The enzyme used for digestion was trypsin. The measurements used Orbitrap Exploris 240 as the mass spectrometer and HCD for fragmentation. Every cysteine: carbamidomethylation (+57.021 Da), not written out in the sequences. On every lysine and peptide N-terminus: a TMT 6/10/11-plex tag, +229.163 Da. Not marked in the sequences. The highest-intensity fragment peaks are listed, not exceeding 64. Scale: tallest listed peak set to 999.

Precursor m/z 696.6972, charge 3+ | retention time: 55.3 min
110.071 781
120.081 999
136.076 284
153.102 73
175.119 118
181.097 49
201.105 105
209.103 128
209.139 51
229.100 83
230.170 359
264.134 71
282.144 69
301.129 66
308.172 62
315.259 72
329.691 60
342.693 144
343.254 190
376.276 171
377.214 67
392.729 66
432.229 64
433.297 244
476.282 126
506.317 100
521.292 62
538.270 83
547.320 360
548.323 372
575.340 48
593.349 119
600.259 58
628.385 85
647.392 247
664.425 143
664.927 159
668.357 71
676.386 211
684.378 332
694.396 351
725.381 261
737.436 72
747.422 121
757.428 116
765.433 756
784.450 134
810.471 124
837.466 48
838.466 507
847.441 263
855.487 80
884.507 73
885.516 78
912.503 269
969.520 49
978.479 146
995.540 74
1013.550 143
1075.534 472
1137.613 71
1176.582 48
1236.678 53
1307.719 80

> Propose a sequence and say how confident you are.
IYSTAFTPMYHAVTTR
ID confidence: high, 99%
Other possibilities: none

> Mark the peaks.
110.07 immonium H
120.08 immonium F
136.08 immonium Y
175.12 y1
201.11 int(PM-CO)
209.10 int(HA)
229.10 int(PM)
230.17 intact tag
301.13 int(YH)
308.17 int(HAV)
315.26 a1
342.69 y6²⁺
343.25 b1
377.21 y3
476.28 y4
506.32 b2
538.27 y9²⁺
547.32 y5
575.34 b3-H2O
593.35 b3
600.26 int(PMYHA)
676.39 b4-H2O
684.38 y6
694.40 b4
737.44 a5
747.42 b5-H2O
765.43 b5
847.44 y7
884.51 a6
885.52 a6 13C
912.50 b6
978.48 y8
995.54 b7-H2O
1013.55 b7
1075.53 y9
1176.58 y10

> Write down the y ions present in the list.
y1, y3, y4, y5, y6, y7, y8, y9 and y10.

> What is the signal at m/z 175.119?
Peak m/z 175.119 -> y1: the last residue (R), charge 1+.

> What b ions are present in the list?
b1, b2, b3, b4, b5, b6 and b7.